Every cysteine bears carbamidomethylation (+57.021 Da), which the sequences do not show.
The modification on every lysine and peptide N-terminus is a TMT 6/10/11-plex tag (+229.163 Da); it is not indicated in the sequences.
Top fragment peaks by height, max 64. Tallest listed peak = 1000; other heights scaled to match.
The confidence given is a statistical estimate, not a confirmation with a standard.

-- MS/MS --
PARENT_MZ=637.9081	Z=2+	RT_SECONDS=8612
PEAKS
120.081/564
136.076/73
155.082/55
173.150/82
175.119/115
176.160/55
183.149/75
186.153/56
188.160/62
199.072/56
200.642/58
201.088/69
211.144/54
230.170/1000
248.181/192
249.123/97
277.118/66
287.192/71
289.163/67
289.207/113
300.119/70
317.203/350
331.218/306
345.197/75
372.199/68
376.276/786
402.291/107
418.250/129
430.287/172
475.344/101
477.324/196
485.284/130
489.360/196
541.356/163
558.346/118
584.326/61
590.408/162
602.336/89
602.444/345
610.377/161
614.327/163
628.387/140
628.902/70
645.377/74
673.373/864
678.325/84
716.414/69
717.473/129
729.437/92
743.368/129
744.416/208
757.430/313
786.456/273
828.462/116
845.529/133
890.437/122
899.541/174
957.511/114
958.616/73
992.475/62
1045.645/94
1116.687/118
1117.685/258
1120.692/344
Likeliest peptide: SIQDLIK
ID confidence: 0.99
Modified residues: only the fixed ones
Elemental formula: C52[13C]8H105N11[15N]2O16
Theoretical neutral mass: 1273.8011 Da
Explained intensity: 45%
Bond coverage: 6 of 6
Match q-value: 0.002
Protein: E3 ubiquitin-protein ligase UBR3 (UBR3, Q6ZT12)
Organism: Homo sapiens
Residues the ladder does not order: none
Fragment ions:
230.170  cleaved tag
289.207  a1
317.203  b1
376.276  y1
402.291  a2
430.287  b2
489.360  y2
558.346  b3
602.444  y3
628.902  p-H2O^2
645.377  a4
673.373  b4
717.473  y4
786.456  b5
845.529  y5
899.541  b6
958.616  y6

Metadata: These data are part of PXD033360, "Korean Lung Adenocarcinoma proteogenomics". Sample: Homo sapiens. The enzyme used for digestion was trypsin. Instrument: Q Exactive (fragmentation by HCD).